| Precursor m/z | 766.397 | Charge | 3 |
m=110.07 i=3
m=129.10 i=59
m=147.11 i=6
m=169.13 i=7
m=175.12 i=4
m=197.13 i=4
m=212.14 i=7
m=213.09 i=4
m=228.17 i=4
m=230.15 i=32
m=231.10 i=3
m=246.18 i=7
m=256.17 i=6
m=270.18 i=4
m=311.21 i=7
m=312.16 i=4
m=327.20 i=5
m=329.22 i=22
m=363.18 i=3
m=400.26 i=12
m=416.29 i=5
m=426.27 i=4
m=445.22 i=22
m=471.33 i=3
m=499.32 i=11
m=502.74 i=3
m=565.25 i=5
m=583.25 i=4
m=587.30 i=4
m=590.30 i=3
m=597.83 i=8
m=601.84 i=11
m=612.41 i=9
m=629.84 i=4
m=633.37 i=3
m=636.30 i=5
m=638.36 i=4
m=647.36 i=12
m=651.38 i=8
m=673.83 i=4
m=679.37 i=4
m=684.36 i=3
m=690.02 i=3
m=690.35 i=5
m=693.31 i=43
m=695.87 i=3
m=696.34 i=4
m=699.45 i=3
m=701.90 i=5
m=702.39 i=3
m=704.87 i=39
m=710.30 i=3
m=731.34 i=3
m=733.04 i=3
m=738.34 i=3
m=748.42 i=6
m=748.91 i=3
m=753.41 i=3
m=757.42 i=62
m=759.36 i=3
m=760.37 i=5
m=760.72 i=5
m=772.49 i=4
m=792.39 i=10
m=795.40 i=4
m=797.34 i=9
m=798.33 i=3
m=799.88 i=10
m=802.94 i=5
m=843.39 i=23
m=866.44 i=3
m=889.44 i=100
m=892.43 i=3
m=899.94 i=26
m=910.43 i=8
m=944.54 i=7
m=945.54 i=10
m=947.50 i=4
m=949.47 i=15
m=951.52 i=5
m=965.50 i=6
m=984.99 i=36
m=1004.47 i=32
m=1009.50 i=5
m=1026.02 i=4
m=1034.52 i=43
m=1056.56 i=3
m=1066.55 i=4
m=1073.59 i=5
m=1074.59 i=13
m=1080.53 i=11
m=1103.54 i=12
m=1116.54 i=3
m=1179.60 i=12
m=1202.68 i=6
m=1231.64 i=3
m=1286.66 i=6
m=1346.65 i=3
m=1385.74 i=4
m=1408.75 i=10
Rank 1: TKVAVISHDDKVDPVGACVGMR, probability 0.99
Molecular formula: C97H165N29O31S2; Calculated mass: 2296.1668 Da; Share of listed intensity explained: 63%; Protein's organism: Akkermansia muciniphila; Order not shown by the fragments: T1-K2, C18-V19, G20-M21
Fragment matches:
m/z 110.07: imm. H
m/z 169.13: int PV-CO
m/z 175.12: y(1)
m/z 197.13: int PV
m/z 212.14: b(2)-H2O
m/z 213.09: int DP
m/z 228.17: int KV
m/z 230.15: b(2)
m/z 270.18: int VAV
m/z 311.21: b(3)-H2O
m/z 312.16: int VDP
m/z 329.22: b(3)
m/z 363.18: y(3)
m/z 400.26: b(4)
m/z 445.22: y(9)²⁺
m/z 471.33: a(5)
m/z 499.32: b(5)
m/z 502.74: y(10)²⁺
m/z 565.25: y(5)
m/z 597.83: b(11)²⁺
m/z 612.41: b(6)
m/z 636.30: y(6)
m/z 638.36: b(12)-H2O²⁺
m/z 647.36: b(12)²⁺
m/z 673.83: y(13)²⁺
m/z 690.02: y(20)³⁺
m/z 690.35: y(20)³⁺+i
m/z 693.31: y(7)
m/z 695.87: b(13)-H2O²⁺
m/z 704.87: b(13)²⁺
m/z 731.34: y(14)²⁺
m/z 760.72: precursor-NH3³⁺
m/z 792.39: y(8)
m/z 799.88: y(15)²⁺
m/z 802.94: b(15)²⁺
m/z 843.39: y(16)²⁺
m/z 889.44: y(9)
m/z 899.94: y(17)²⁺
m/z 949.47: y(18)²⁺
m/z 951.52: b(9)
m/z 984.99: y(19)²⁺
m/z 1004.47: y(10)
m/z 1026.02: y(20)-NH3²⁺
m/z 1034.52: y(20)²⁺
m/z 1066.55: b(10)
m/z 1103.54: y(11)
m/z 1231.64: y(12)
m/z 1346.65: y(13)
m/z 1408.75: b(13)

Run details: Sample species: Akkermansia muciniphila ATCC BAA-835. Sample details: strain: MucT (ATCC BAA-835); material: cells; medium: basal medium; treatment: vehicle control; time: 12 h. Digestion: trypsin. Fragmentation was carried out by HCD, with Orbitrap Exploris 480 as the instrument.